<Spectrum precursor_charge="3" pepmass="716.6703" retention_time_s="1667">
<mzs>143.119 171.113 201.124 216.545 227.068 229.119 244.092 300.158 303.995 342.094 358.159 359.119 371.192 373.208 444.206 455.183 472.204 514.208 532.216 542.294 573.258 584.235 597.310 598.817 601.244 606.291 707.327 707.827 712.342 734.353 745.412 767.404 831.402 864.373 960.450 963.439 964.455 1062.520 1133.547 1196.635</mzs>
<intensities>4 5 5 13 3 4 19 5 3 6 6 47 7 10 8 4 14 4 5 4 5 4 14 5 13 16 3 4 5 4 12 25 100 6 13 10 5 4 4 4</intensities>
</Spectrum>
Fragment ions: y7 745.412; y7^2+ 373.208; y12 1196.635; y12^2+ 598.817
Call: SSTSSSAGTDAPEGPAPPAPHAR
Match confidence: 60%
Measured neutral mass: 2146.989 Da

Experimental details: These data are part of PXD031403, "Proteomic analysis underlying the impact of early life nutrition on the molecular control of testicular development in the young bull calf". Organism(s): Bos taurus. Sample details: material: testes parenchyma. Peptides were produced with trypsin as the protease. Acquired on Q Exactive with HCD.